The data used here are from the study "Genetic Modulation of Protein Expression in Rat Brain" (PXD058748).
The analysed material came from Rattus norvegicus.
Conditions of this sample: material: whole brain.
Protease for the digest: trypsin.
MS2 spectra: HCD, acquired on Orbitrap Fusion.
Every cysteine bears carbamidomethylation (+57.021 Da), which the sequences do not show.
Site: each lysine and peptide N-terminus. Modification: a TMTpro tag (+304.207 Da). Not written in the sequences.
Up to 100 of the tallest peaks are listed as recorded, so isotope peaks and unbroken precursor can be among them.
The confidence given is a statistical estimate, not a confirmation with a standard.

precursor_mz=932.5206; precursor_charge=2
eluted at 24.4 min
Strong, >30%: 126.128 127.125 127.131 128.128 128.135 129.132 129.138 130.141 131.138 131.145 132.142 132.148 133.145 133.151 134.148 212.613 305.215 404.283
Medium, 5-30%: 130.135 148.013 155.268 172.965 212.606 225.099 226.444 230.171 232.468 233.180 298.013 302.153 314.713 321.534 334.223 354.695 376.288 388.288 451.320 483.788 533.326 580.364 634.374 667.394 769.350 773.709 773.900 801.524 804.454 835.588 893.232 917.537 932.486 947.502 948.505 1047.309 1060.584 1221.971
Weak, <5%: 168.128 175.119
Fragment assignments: 130.141 is reporter; 131.145 is reporter; 133.145 is reporter; 129.132 is reporter; 127.125 is reporter; 133.151 is reporter; 127.131 is reporter; 129.138 is reporter; 126.128 is reporter; 134.148 is reporter; 128.135 is reporter; 128.128 is reporter; 131.138 is reporter; 132.148 is reporter; 132.142 is reporter; 305.215 is cleaved tag; 404.283 is b(1); 130.135 is reporter; 947.502 is b(6); 533.326 is b(2); 451.320 is y(1); 634.374 is b(3); 667.394 is y(3); 804.454 is y(4); 917.537 is y(5); 376.288 is a(1); 580.364 is y(2); 1060.584 is b(7); 948.505 is b(6) isotope
Best candidate: VETPTDIHSEK
Certainty: 0.99
Modified residues: only the fixed ones
Elemental formula: C69[13C]14H136N16[15N]4O27
Calculated monoisotopic mass: 1863.0235 Da
Precursor error: +1.7 ppm
Share of listed intensity explained: 78%
Bonds covered: 8 of 10
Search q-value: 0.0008
Measured neutral mass: 1863.027 Da
Order taken from the database: P4-D6